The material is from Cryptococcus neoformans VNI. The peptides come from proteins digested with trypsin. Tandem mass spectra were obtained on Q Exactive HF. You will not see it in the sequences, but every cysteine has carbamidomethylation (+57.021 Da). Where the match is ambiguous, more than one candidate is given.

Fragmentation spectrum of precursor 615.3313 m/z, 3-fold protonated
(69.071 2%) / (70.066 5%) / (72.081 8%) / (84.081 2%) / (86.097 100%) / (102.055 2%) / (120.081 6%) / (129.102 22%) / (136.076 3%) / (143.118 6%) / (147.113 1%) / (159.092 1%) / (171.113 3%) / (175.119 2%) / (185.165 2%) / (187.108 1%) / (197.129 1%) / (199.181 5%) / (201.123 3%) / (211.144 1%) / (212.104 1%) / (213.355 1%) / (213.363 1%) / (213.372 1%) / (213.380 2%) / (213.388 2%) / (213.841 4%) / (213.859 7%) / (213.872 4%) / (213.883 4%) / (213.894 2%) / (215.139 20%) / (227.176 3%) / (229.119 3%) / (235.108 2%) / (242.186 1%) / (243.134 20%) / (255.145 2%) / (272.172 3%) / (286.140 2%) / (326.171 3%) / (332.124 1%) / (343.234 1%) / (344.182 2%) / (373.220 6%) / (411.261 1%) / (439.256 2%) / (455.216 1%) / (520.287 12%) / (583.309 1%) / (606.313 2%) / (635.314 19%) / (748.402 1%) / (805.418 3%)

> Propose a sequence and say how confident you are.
{"IETLKPEDLGLDFTPR": "almost certain, 99%"}

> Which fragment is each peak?
70.066 [imm(P)], 84.081 [imm(K-NH3)], 86.097 [imm(L/I)], 102.055 [imm(E)], 120.081 [imm(F)], 143.118 [LG-CO internal], 171.113 [LG internal], 175.119 [y1+], 201.123 [DL-CO internal], 215.139 [a2+], 229.119 [DL internal], 242.186 [LK internal], 243.134 [b2+], 255.145 [y2-NH3+], 272.172 [y2+], 286.140 [DLG internal], 326.171 [b3-H2O+], 343.234 [TLK internal], 344.182 [b3+], 373.220 [y3+], 439.256 [b4-H2O+], 455.216 [PEDL internal], 520.287 [y4+], 635.314 [y5+], 748.402 [y6+], 805.418 [y7+]

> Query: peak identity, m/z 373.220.
Identity of m/z 373.220: y3+ - the last 3 residues (TPR), charge 1+.

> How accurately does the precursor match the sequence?
The computed m/z is 615.3315; the error is therefore -0.4 ppm.